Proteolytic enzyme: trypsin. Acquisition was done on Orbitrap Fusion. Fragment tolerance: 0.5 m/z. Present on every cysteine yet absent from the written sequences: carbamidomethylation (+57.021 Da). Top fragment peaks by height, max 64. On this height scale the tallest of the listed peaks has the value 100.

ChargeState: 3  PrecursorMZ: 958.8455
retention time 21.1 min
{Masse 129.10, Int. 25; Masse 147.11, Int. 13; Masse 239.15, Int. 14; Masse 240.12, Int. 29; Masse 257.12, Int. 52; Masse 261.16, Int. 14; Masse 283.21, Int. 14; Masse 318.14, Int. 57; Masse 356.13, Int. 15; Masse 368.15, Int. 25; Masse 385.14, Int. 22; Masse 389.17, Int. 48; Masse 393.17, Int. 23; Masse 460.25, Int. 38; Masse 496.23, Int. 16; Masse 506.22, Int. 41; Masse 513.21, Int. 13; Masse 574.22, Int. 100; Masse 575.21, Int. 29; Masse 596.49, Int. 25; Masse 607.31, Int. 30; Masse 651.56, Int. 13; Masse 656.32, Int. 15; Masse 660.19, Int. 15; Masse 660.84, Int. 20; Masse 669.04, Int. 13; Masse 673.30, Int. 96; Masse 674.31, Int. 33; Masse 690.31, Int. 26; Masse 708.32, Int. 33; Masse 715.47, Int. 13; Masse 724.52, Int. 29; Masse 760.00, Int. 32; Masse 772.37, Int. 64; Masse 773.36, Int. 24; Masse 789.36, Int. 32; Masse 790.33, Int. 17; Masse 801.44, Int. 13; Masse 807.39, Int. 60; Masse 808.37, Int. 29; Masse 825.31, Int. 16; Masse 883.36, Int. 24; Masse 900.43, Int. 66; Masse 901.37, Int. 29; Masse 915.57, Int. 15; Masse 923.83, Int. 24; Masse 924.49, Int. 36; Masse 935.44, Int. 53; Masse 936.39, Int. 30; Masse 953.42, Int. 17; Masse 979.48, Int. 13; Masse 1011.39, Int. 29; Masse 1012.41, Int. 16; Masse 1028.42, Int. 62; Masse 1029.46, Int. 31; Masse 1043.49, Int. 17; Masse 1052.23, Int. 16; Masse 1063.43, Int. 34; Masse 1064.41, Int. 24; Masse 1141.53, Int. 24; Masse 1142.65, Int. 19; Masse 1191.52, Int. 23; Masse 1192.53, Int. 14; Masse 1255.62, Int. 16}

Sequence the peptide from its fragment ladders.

Neutral precursor mass: 2873.515 Da, from m/z 958.8455 at charge 3+.

Start at 19.018 (water plus a proton) and follow the y series from the C-terminus:
y1 147.11: +128.09 = K/Q
y2 261.16: +114.05 = N
y3 318.14: +56.98 = G
y4 389.17: +71.03 = A
y5 460.25: +71.08 = A
y6 574.22: +113.97 = N
y7 673.30: +99.08 = V
y8 772.37: +99.07 = V
y9 900.43: +128.06 = K/Q
y10 1028.42: +127.99 = K/Q
y11 1141.53: +113.11 = L/I
y12 1255.62: +114.09 = N
Last y ion to MH+: 1618.90 = an open gap

b series, read from the N-terminus, starting from a proton (1.007):
b 393.17: +392.16 = an open gap
b 506.22: +113.05 = L/I
b 607.31: +101.09 = T
b 708.32: +101.01 = T
b 807.39: +99.07 = V
b 935.44: +128.05 = K/Q
b 1063.43: +127.99 = K/Q
b 1191.52: +128.09 = K/Q

Joining the ladders at b 1191.52 and y 1255.62: 428.39 = an open gap

From these steps alone: <392.16>LTTV(K/Q)(K/Q)(K/Q)<428.39>NL(K/Q)(K/Q)VVNAAGN(K/Q). Read L as L or I.

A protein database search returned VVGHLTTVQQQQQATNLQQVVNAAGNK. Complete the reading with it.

392.16 Da is VVGH, whose residues add up to 392.217.
428.39 Da is QQAT, whose residues add up to 428.202.
Total: 2873.511 Da calculated, 2873.515 Da from the precursor.

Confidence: 0.99
Peaks accounted for: y6 = 574.22, y7 = 673.30, y9 = 900.43, y8 = 772.37, y10 = 1028.42, b8 = 807.39, y3 = 318.14, b9 = 935.44, y4 = 389.17, b5 = 506.22, y5 = 460.25, b10 = 1063.43, y7 iso1 = 674.31, b7 = 708.32, b8-H2O = 789.36, b14(2+) = 760.00, y10 iso1 = 1029.46, b9 iso1 = 936.39, b6 = 607.31, b8 iso1 = 808.37, b13(2+) = 724.52, y6 iso1 = 575.21, y9 iso1 = 901.37, b7-H2O = 690.31, b11(2+) = 596.49, b10 iso1 = 1064.41, y8 iso1 = 773.36, y9-NH3 = 883.36, b17(2+) = 923.83, y11 = 1141.53, b4 = 393.17, b11 = 1191.52, b12(2+) = 660.84, y11 iso1 = 1142.65, b19-NH3(2+) or b19-H2O(2+) = 1043.49, b8-H2O iso1 = 790.33, b19(2+) = 1052.23, y12 = 1255.62, y7-NH3 = 656.32, y2 = 261.16, b11 iso1 = 1192.53, b18-NH3(2+) or b18-H2O(2+) = 979.48, y1 = 147.11, b15-H2O(2+) = 801.44, b13-H2O(2+) = 715.47